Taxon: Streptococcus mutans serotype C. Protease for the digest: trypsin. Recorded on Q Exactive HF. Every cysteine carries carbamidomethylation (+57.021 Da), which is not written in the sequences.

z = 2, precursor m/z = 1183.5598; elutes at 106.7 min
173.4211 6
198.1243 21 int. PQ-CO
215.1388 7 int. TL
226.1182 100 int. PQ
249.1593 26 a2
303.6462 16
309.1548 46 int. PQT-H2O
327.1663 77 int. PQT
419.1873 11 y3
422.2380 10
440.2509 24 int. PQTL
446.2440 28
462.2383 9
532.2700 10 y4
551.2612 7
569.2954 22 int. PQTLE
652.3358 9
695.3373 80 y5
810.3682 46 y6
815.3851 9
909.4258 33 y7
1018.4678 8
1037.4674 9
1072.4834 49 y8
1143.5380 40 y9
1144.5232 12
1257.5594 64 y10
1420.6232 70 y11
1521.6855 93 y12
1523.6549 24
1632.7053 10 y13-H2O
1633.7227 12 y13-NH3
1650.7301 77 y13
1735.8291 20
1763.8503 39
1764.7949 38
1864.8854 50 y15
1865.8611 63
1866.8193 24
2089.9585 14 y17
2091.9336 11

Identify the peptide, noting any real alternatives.
IYPQTLETYNAYVDYLRED [confident]

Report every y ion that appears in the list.
y3, y4, y5, y6, y7, y8, y9, y10, y11, y12, y13, y15 and y17.

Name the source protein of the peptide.
bis(5'-nucleosyl)-tetraphosphatase (symmetrical) (yqeK, A0AAX1K272), residues 179 to 197.

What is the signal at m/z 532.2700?
m/z 532.2700 is identified as y4, representing the last 4 residues (LRED), charge 1+.

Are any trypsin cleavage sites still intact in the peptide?
After R17; 1 in total.